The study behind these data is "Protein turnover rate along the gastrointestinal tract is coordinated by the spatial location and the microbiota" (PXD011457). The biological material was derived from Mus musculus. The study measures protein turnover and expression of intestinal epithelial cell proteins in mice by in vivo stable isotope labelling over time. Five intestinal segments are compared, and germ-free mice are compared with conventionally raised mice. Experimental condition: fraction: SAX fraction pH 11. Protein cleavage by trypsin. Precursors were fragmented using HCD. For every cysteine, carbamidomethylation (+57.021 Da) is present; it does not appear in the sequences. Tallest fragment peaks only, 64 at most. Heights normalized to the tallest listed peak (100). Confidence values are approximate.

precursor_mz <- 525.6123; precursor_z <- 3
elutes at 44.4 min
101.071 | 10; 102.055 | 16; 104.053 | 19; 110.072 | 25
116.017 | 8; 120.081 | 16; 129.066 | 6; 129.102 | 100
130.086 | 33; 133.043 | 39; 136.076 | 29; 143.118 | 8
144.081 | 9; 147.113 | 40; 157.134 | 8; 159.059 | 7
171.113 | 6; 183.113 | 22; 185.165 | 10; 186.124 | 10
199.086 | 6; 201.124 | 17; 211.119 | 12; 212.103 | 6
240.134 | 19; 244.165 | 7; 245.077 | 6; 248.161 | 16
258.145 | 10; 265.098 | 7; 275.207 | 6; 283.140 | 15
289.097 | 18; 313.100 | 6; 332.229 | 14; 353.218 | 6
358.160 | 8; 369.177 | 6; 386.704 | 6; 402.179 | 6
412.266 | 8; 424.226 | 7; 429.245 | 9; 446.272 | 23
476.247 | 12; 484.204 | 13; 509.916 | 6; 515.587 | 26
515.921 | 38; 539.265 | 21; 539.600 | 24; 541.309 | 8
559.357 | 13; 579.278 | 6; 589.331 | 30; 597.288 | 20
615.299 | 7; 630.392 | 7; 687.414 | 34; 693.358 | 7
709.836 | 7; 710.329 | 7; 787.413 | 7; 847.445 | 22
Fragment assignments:
  129.102 y1-H2O
  147.113 y1
  133.043 imm(C(cam))
  687.414 y7
  130.086 y1-NH3
  446.272 y4
  847.445 y8
  597.288 b5-H2O
  240.134 b2-H2O
  289.097 CGA internal
  102.055 a1
  332.229 y3
  559.357 y5
  484.204 b4-H2O
  258.145 b2
  429.245 y4-NH3
  358.160 EDL internal
  630.392 y6
  615.299 b5
  424.226 y8++
  369.177 b3-H2O
  275.207 y2
  402.179 LCGA internal
Leading candidate: EKEDLLCGAINGKK (0.99)
PTMs: only the fixed ones
Chemical formula: C66H115N19O23S
Intensity explained: 48%
Bond coverage: 10 of 13
Species: Mus musculus
Observed mass: 1573.815 Da